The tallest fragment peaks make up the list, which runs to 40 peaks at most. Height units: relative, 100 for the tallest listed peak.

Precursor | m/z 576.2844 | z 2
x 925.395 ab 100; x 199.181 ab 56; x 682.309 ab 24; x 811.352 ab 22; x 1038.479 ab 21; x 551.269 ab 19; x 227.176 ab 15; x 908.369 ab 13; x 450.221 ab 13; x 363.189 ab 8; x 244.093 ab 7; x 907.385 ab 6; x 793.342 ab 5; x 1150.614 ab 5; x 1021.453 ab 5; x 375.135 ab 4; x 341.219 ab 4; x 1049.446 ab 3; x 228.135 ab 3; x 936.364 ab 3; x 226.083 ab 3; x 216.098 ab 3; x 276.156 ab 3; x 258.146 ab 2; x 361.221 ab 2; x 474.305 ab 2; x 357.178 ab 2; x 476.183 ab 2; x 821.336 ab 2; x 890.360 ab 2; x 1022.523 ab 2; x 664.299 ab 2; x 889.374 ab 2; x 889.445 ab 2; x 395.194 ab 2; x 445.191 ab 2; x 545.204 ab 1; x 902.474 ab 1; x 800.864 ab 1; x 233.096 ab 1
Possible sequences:
- LLNEMTSSEK (prob. 99%)
Modified residues: none
Elemental formula: C47H82N12O19S
Precursor error: +0.2 ppm
Share of listed intensity explained: 91%
Bonds covered: 8 of 9
Organism: Saccharomyces cerevisiae
Neutral mass: 1150.554 Da
Peak identities: 925.395 is y(8); 199.181 is a(2); 682.309 is y(6); 811.352 is y(7); 1038.479 is y(9); 551.269 is y(5); 227.176 is b(2); 908.369 is y(8)-17; 450.221 is y(4); 363.189 is y(3); 244.093 is internal-NE; 907.385 is y(8)-18; 793.342 is y(7)-18; 1021.453 is y(9)-17; 375.135 is internal-NEM; 341.219 is b(3); 228.135 is internal-LN; 226.083 is internal-NE-18; 216.098 is internal-NE-28; 276.156 is y(2); 258.146 is y(2)-18; 357.178 is internal-LNE; 476.183 is internal-NEMT; 664.299 is y(6)-18; 233.096 is internal-MT

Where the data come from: Sample: Saccharomyces cerevisiae. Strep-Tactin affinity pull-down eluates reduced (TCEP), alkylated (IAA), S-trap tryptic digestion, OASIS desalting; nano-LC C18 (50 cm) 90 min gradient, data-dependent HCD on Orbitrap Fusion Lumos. The sample: material: affinity pull-down eluate. Protease: trypsin. Data acquired on Orbitrap Fusion Lumos. Fragment peaks have been charge-reduced to 1+ wherever their charge could be determined.